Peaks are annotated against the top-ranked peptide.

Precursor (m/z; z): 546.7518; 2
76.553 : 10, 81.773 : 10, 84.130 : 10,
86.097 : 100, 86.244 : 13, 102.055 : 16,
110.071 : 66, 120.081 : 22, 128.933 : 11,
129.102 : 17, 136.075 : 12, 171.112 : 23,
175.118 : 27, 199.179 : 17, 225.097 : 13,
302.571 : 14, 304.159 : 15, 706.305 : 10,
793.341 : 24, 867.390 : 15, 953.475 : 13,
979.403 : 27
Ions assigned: imm. L/I 86.097, y1 175.118, y8 979.403, y6 793.341, b2 171.112, imm. E 102.055, y2 304.159, y5 706.305
Interpretation: LGESSWEER
Certainty: confident, 99%
Other possibilities: none
Molecular formula: C46H69N13O18
Calculated monoisotopic mass: 1091.4884 Da
Precursor mass error: +0.6 ppm
Intensity explained: 50%
Bonds covered: 6 of 8
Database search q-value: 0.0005
Protein: HhH-GPD domain-containing protein (ASPBRDRAFT_28138, A0A1L9UUG2)
Protein positions: 196-204
Protein's organism: Aspergillus brasiliensis

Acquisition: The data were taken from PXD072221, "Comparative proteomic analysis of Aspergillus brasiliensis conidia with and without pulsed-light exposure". Sampled organism(s): Aspergillus brasiliensis CBS 101740. Shotgun proteomics compared Aspergillus brasiliensis conidia exposed to a high-fluence pulsed-light treatment (xenon lamp) with untreated conidia, to assess molecular alterations such as oxidative damage. Four biological replicates per condition, label-free. Digestion of the proteins employed trypsin. Mass spectrometer: Q Exactive HF.